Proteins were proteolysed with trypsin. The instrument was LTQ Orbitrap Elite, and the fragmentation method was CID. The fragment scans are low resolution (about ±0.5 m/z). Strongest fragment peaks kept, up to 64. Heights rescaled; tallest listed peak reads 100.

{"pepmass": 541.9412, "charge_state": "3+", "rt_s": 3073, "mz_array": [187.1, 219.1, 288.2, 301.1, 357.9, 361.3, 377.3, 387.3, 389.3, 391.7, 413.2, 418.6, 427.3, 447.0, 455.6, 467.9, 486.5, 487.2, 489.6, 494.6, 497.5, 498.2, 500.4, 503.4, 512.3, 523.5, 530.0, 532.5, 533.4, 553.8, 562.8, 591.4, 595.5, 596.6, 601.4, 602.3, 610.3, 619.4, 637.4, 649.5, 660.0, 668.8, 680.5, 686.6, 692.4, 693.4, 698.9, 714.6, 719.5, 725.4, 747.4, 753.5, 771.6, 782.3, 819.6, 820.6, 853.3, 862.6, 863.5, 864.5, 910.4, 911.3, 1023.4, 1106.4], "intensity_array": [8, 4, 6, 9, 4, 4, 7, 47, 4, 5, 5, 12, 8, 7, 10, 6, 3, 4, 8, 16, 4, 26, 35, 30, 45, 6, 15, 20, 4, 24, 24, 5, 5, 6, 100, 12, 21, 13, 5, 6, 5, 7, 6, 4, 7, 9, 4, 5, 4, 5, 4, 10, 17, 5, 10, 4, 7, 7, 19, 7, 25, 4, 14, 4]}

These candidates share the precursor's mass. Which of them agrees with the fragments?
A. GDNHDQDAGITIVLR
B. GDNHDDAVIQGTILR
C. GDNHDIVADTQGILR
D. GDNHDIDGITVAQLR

Result: A, GDNHDQDAGITIVLR.

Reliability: high, 99%
Fragment annotation: y2 = 288.2, y3 = 387.3, y4 = 500.4, y5 = 601.4, y7 = 771.6, b7 = 782.3, b7²⁺ = 391.7, b8 = 853.3, b8²⁺ = 427.3, b9 = 910.4, b9²⁺ = 455.6, b10 = 1023.4, b10²⁺ = 512.3, b11²⁺ = 562.8, b12²⁺ = 619.4, b13²⁺ = 668.8, b14²⁺ = 725.4, y7-H2O = 753.5, b10-H2O²⁺ = 503.4, b11-H2O = 1106.4, b11-H2O²⁺ = 553.8, b12-H2O²⁺ = 610.3, b8-NH3²⁺ or b8-H2O²⁺ = 418.6, y5 M+1 = 602.3, b9 M+1 = 911.3